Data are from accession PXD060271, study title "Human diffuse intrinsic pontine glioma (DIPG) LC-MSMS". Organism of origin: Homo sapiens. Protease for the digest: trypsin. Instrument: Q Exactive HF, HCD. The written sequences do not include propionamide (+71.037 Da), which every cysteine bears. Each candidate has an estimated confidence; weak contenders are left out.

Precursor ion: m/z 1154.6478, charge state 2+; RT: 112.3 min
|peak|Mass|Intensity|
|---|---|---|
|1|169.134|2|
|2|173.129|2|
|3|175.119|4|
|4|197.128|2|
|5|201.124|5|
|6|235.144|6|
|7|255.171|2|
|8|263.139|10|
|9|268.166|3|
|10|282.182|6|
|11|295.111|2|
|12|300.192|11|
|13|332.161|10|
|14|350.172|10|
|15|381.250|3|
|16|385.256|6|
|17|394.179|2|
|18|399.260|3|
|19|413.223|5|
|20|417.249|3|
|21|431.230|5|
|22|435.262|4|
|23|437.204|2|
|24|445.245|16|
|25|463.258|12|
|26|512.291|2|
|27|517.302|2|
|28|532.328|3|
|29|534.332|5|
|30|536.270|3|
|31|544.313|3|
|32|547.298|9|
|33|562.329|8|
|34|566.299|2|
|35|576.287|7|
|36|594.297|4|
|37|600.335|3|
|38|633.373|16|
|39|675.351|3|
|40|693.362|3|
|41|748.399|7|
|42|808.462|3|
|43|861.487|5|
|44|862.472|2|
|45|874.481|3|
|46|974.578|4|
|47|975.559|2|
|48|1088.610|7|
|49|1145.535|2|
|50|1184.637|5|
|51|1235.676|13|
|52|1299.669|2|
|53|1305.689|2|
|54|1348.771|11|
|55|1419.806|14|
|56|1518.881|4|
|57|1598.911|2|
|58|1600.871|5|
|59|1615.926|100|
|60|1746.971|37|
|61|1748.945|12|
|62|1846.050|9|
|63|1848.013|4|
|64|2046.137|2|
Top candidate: YVSLVMPVALFNLIDTFPLR 99%
Chemical formula: C111H174N24O27S | Calculated monoisotopic mass: 2307.2701 Da | Share of listed intensity explained: 81% | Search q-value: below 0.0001 | From protein: Sushi repeat-containing protein SRPX (SRPX, P78539) | Measured neutral mass: 2307.281 Da
Matched peaks: [(175.119, "y1"), (385.256, "y3"), (532.328, "y4"), (633.373, "y5"), (748.399, "y6"), (861.487, "y7"), (974.578, "y8"), (1088.610, "y9"), (1235.676, "y10"), (1348.771, "y11"), (1419.806, "y12"), (1518.881, "y13"), (1615.926, "y14"), (808.462, "y14++"), (1746.971, "y15"), (1846.050, "y16"), (2046.137, "y18"), (263.139, "b2"), (350.172, "b3"), (463.258, "b4"), (562.329, "b5"), (693.362, "b6"), (1598.911, "y14-NH3"), (332.161, "b3-H2O"), (445.245, "b4-H2O"), (544.313, "b5-H2O"), (675.351, "b6-H2O"), (235.144, "a2"), (435.262, "a4"), (534.332, "a5"), (169.134, "int. PV-CO"), (173.129, "int. SL-CO"), (197.128, "int. PV"), (201.124, "int. SL"), (268.166, "int. PVA"), (282.182, "int. VSL-H2O"), (300.192, "int. VSL"), (381.250, "int. PVAL"), (399.260, "int. VSLV")]